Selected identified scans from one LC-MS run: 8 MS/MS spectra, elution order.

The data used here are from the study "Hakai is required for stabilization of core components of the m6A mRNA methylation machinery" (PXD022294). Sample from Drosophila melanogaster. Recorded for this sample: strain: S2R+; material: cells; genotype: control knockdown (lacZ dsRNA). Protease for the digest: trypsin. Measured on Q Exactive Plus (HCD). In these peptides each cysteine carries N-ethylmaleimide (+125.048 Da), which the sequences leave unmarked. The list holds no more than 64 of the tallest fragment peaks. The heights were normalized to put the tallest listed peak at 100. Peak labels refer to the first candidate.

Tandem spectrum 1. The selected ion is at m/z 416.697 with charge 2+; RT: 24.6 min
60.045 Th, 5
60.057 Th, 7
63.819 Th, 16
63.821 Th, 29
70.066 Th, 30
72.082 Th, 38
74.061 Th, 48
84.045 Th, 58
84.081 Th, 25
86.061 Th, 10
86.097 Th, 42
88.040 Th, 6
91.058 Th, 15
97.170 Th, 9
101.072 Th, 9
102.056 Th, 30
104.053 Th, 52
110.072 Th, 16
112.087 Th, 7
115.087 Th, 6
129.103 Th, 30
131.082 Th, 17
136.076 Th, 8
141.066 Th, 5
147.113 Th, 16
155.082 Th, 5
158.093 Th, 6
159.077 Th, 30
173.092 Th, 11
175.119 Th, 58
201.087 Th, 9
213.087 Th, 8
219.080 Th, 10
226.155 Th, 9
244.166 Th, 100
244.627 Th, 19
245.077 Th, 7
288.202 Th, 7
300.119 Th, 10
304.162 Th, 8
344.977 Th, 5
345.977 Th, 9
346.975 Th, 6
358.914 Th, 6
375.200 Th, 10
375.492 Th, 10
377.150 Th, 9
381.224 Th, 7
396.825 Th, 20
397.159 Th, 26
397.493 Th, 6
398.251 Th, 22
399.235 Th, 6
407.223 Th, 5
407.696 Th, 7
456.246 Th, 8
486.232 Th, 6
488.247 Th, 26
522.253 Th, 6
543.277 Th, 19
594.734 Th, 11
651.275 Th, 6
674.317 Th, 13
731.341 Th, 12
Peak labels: 147.113 y1 | 244.166 y2 | 456.246 y4 | 543.277 y5 | 674.317 y6 | 731.341 y7 | 159.077 b2 | 377.150 b4 | 129.103 y1-H2O | 226.155 y2-H2O | 141.066 b2-H2O | 74.061 a1 | 131.082 a2 | 407.696 precursor-H2O++ | 300.119 int. SPD | 60.045 imm S | 70.066 imm P | 84.081 imm K-NH3 | 88.040 imm D | 104.053 imm M
Candidate: TGMSPDPK
Chance of being right: 99%
Monoisotopic mass: 831.3797 Da
Protein match: LP05054p (Dmel\CG3702, Q9VQX6)
Protein positions: 171-178
Precursor neutral mass: 831.379 Da

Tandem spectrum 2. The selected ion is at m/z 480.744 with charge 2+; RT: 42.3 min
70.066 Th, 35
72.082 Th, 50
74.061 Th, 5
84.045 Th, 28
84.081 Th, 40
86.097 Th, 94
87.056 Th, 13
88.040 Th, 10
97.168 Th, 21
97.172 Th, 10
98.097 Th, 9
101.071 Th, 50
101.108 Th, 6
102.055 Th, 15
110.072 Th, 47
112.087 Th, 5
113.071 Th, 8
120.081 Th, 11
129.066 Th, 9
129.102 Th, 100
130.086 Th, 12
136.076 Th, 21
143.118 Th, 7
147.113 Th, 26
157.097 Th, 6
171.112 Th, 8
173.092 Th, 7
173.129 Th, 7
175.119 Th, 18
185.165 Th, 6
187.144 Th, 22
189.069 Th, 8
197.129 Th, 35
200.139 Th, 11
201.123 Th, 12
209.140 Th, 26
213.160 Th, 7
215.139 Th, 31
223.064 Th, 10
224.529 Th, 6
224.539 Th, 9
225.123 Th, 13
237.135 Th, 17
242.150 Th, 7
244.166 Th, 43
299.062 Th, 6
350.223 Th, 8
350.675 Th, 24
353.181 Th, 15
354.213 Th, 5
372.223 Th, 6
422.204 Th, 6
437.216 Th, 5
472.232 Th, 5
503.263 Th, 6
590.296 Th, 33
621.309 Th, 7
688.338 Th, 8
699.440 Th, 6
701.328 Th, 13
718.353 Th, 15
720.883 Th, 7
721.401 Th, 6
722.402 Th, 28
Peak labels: 147.113 y1 | 244.166 y2 | 372.223 y3 | 503.263 y4 | 590.296 y5 | 718.353 y6 | 129.102 y1-H2O | 130.086 y1-NH3 | 354.213 y3-H2O | 701.328 y6-NH3 | 350.675 y6-H2O++ | 225.123 b2-H2O | 353.181 b3-H2O | 102.055 a1 | 215.139 a2 | 472.232 precursor-NH3++ | 70.066 imm P | 84.045 imm E-H2O | 84.081 imm K-NH3 | 86.097 imm L/I | 101.071 imm Q | 101.108 imm K
Candidate: ELQSMQPK
Chance of being right: 99%
Monoisotopic mass: 959.4746 Da
Protein match: Protein purity of essence (poe, Q9VLT5)
Protein positions: 2701-2708
Precursor neutral mass: 959.473 Da

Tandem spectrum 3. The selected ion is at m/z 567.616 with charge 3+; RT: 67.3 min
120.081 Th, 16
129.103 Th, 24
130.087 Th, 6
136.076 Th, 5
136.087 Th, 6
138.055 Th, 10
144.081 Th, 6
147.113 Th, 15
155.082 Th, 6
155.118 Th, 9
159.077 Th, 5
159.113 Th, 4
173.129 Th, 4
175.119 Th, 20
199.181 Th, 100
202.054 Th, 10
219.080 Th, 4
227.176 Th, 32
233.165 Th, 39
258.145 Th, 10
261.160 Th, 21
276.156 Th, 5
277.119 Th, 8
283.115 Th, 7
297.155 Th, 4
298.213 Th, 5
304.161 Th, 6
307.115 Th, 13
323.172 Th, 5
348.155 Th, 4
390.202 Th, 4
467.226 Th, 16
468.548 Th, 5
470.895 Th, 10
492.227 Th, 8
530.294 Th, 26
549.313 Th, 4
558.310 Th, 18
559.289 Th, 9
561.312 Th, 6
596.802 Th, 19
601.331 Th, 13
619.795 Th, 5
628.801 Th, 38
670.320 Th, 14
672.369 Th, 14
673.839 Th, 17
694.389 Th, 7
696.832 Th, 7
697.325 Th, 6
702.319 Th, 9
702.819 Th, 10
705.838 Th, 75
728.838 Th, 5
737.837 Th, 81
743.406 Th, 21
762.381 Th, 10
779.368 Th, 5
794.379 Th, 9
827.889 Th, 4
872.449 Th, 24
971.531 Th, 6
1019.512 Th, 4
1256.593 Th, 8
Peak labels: 175.119 y1 | 304.161 y2 | 467.226 y3 | 694.389 y5 | 1256.593 y10 | 628.801 y10++ | 702.319 y11++ | 468.548 y11+++ | 737.837 y12++ | 492.227 y12+++ | 794.379 y13++ | 227.176 b2 | 298.213 b3 | 596.802 y10-CH4SO++ | 619.795 y10-H2O++ | 670.320 y11-CH4SO++ | 705.838 y12-CH4SO++ | 728.838 y12-H2O++ | 762.381 y13-CH4SO++ | 199.181 a2 | 136.076 imm Y | 702.819 y11++ isotope
Candidate: LIAM[Oxidation]GTM[Oxidation]EQKVYER
Chance of being right: 99%
Monoisotopic mass: 1699.8273 Da
Protein match: Transcriptional regulator ATRX homolog (XNP, Q9GQN5)
Protein positions: 1045-1058
Precursor neutral mass: 1699.826 Da

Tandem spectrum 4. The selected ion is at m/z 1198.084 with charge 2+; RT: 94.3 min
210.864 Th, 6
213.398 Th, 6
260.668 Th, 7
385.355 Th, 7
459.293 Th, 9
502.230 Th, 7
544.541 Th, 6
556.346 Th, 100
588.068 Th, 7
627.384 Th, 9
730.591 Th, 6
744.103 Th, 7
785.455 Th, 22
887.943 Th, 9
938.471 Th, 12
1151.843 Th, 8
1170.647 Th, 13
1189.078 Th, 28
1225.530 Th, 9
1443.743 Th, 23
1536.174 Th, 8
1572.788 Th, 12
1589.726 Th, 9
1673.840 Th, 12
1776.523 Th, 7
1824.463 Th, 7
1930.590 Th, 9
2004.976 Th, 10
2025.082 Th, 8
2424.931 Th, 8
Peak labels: 459.293 y4 | 556.346 y5 | 627.384 y6 | 785.455 y8 | 1170.647 y12 | 1443.743 y15 | 1572.788 y16 | 1673.840 y17 | 887.943 y18++ | 938.471 y19++ | 2004.976 y20 | 1225.530 b12 | 502.230 b5-H2O | 1189.078 precursor-H2O++
Candidate: GFSVETTTEGTDSQAVSAAPPSKK
Chance of being right: 90%
Monoisotopic mass: 2394.1551 Da
Precursor neutral mass: 2394.153 Da

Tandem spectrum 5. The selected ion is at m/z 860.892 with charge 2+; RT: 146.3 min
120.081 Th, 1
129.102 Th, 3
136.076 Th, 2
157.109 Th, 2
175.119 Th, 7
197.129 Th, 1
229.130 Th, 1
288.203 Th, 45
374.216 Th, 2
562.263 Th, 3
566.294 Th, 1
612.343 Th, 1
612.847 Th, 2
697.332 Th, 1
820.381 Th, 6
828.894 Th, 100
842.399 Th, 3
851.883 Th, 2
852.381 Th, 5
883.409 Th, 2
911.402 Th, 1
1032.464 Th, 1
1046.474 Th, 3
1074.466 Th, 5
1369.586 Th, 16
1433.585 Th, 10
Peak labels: 175.119 y1 | 288.203 y2 | 562.263 b4 | 911.402 b6 | 1074.466 b7 | 1433.585 b10 | 157.109 y1-H2O | 1369.586 b10-CH4SO | 883.409 a6 | 1046.474 a7 | 828.894 precursor-CH4SO++ | 851.883 precursor-H2O++ | 852.381 precursor-NH3++ | 120.081 imm F | 136.076 imm Y
Candidate: REFEYWYPM[Oxidation]DLR
Chance of being right: 90%
Monoisotopic mass: 1719.7715 Da
Precursor neutral mass: 1719.769 Da

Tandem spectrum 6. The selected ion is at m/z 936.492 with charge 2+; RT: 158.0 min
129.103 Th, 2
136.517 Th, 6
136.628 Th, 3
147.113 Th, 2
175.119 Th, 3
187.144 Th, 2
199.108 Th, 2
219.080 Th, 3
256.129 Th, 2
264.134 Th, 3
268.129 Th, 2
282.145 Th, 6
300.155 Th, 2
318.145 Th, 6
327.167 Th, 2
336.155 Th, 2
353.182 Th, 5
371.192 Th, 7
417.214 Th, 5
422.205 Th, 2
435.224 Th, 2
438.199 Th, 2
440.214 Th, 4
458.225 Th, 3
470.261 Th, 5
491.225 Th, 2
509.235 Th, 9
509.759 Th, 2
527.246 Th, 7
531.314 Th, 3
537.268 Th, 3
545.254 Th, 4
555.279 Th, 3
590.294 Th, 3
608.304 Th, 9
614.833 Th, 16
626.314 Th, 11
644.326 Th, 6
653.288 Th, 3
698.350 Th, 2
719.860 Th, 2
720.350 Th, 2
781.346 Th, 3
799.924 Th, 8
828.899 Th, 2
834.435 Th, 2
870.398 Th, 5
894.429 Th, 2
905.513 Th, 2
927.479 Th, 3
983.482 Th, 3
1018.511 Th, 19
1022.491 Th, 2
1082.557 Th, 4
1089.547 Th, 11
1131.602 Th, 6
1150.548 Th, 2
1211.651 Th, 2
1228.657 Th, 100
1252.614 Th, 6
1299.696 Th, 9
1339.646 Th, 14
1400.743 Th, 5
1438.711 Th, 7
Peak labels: 147.113 y1 | 531.314 y5 | 905.513 y8 | 1131.602 y10 | 1228.657 y11 | 614.833 y11++ | 1299.696 y12 | 1400.743 y13 | 799.924 y15++ | 371.192 b4 | 644.326 b7 | 129.103 y1-H2O | 834.435 y16-H2O++ | 256.129 b3-H2O | 353.182 b4-H2O | 555.279 b6-H2O | 626.314 b7-H2O | 927.479 precursor-H2O++ | 199.108 int. PT | 282.145 int. PTT-H2O | 300.155 int. PTT | 698.350 int. PPEFQV
Candidate: VSSPTTAPPEFQVGDIVK
Chance of being right: 99%
Monoisotopic mass: 1870.9676 Da
Protein match: E3 ubiquitin-protein ligase mind-bomb (mib1, Q9VUX2)
Protein positions: 408-425
Precursor neutral mass: 1870.969 Da
Probably mixed in: AM[Oxidation]LQM[Oxidation]IQQLQSDFER [z=2] - 175.119 y1 | 219.080 b2 | 653.288 y5 | 781.346 y6 | 894.429 y7 | 1022.491 y8 | 1089.547 b9 | 1150.548 y9

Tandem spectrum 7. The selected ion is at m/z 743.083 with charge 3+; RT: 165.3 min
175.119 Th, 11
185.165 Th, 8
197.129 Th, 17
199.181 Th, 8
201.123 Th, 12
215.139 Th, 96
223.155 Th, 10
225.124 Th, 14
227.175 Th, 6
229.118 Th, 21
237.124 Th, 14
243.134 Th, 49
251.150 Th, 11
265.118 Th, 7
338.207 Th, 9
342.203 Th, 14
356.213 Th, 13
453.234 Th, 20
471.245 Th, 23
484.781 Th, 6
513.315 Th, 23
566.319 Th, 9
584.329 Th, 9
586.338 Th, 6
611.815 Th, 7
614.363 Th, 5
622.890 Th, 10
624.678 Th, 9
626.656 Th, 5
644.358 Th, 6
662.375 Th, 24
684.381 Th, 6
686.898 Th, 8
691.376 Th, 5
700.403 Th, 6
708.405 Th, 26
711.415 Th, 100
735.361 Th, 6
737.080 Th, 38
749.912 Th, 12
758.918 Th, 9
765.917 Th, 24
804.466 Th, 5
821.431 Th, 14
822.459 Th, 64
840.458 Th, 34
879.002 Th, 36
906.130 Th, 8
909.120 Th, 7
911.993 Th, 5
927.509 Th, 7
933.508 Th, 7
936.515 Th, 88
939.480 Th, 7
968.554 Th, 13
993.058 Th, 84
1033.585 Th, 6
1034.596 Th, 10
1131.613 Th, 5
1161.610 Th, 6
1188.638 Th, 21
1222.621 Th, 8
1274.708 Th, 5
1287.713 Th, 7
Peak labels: 175.119 y1 | 513.315 y4 | 614.363 y5 | 711.415 y6 | 840.458 y7 | 968.554 y8 | 484.781 y8++ | 1131.613 y9 | 1188.638 y10 | 1287.713 y11 | 644.358 y11++ | 708.405 y12++ | 765.917 y13++ | 822.459 y14++ | 879.002 y15++ | 936.515 y16++ | 624.678 y16+++ | 993.058 y17++ | 662.375 y17+++ | 243.134 b2 | 471.245 b4 | 584.329 b5 | 758.918 b13++ | 927.509 y16-H2O++ | 225.124 b2-H2O | 338.207 b3-H2O | 453.234 b4-H2O | 749.912 b13-H2O++ | 215.139 a2 | 737.080 precursor-H2O+++ | 199.181 int. II-CO | 201.123 int. ID-CO | 227.175 int. II | 229.118 int. ID | 342.203 int. IID
Candidate: EIIDIIDKVGYKEPTPIQR
Chance of being right: 99%
Monoisotopic mass: 2226.2260 Da
Precursor neutral mass: 2226.227 Da

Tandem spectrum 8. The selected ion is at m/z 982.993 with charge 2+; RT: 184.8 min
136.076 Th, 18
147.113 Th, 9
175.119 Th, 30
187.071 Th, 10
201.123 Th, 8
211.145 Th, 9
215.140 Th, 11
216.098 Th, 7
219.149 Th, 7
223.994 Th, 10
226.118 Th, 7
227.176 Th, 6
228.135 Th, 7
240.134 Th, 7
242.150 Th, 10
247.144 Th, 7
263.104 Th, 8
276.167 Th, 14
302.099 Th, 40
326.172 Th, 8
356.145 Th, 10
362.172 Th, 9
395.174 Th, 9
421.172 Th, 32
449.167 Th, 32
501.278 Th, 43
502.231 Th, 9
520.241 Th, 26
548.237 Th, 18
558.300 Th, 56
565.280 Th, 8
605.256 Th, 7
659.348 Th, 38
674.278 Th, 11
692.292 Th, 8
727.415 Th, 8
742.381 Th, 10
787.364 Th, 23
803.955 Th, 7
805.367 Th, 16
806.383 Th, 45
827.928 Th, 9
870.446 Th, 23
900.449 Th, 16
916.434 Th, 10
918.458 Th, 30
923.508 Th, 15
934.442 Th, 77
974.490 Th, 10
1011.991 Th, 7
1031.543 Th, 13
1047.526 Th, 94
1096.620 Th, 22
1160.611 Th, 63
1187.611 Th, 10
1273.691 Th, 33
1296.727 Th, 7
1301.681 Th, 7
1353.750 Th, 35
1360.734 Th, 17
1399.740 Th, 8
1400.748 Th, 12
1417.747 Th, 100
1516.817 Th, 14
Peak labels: 175.119 y1 | 276.167 y2 | 501.278 y4 | 558.300 y5 | 659.348 y6 | 806.383 y7 | 934.442 y8 | 1047.526 y9 | 1160.611 y10 | 1273.691 y11 | 1360.734 y12 | 1417.747 y13 | 1516.817 y14 | 187.071 b2 | 302.099 b3 | 449.167 b4 | 548.237 b5 | 605.256 b6 | 692.292 b7 | 805.367 b8 | 918.458 b9 | 1031.543 b10 | 742.381 y7-CH4SO | 870.446 y8-CH4SO | 916.434 y8-H2O | 1296.727 y12-CH4SO | 1353.750 y13-CH4SO | 1399.740 y13-H2O | 674.278 b7-H2O | 787.364 b8-H2O | 900.449 b9-H2O | 421.172 a4 | 520.241 a5 | 201.123 int. SL | 219.149 int. FV-CO | 226.118 int. PQ | 227.176 int. LL | 242.150 int. LQ | 247.144 int. FV | 263.104 int. DF | 362.172 int. DFV | 1400.748 y13-H2O isotope
Candidate: GEDFVGSLLLQM[Oxidation]TGPQTR
Chance of being right: 99%
Monoisotopic mass: 1963.9673 Da
Precursor neutral mass: 1963.971 Da